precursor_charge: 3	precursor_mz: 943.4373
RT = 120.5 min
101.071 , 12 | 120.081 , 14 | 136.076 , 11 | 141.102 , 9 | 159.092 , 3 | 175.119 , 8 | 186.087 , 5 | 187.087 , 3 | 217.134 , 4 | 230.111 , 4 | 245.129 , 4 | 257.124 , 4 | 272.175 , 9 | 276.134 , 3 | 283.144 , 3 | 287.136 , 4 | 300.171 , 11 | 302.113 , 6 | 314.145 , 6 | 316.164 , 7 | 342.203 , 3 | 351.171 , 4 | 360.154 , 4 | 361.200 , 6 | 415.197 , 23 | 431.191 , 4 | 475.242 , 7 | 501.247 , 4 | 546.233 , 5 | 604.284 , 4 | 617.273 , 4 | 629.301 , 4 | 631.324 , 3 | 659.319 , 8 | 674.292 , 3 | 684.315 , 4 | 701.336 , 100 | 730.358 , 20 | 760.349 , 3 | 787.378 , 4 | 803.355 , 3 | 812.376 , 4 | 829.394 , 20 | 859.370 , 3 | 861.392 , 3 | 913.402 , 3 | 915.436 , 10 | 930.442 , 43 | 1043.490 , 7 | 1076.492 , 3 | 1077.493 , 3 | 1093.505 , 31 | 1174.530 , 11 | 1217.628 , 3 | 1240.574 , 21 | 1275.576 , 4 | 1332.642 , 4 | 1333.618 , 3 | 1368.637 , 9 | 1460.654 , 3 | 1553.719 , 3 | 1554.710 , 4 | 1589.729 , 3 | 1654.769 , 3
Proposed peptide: LWDPFAGQQMTGQQFYTQPENWR
Estimated probability: 0.99
Explained intensity: 89%
Bonds covered: 19 of 22
Neutral mass: 2827.290 Da
Assigned peaks:
701.34: y5
930.44: y7
1093.51: y8
415.20: b3
1240.57: y9
829.39: y6
730.36: b6
120.08: immonium F
101.07: immonium Q
300.17: b2
136.08: immonium Y
1174.53: b10
915.44: b8
272.18: a2
1368.64: y10
659.32: b5
175.12: y1
475.24: y3
1043.49: b9
316.16: int PFA
302.11: int WD
361.20: y2
314.15: int GQQ
186.09: int GQ
546.23: int WDPF
629.30: int PFAGQQ
431.19: int DPFA
1554.71: y12 iso1
787.38: b7
501.25: int PFAGQ
360.15: int DPF
230.11: int TQ
812.38: y6-17
217.13: int PF-28
257.12: int QQ
684.32: y5-17
1275.58: b11
351.17: y5^2
604.28: y4
245.13: int PF
287.14: int TGQ
1460.65: b13
631.32: a5
1553.72: y12
276.13: int QF
1654.77: y13
159.09: immonium W

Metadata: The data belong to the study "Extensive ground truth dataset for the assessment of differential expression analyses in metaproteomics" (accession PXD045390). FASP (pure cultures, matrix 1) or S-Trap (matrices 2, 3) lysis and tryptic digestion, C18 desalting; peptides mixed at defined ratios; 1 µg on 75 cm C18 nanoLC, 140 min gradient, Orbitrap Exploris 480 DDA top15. The enzyme used for digestion was trypsin. Fragment spectra were generated by HCD and measured on Orbitrap Exploris 480.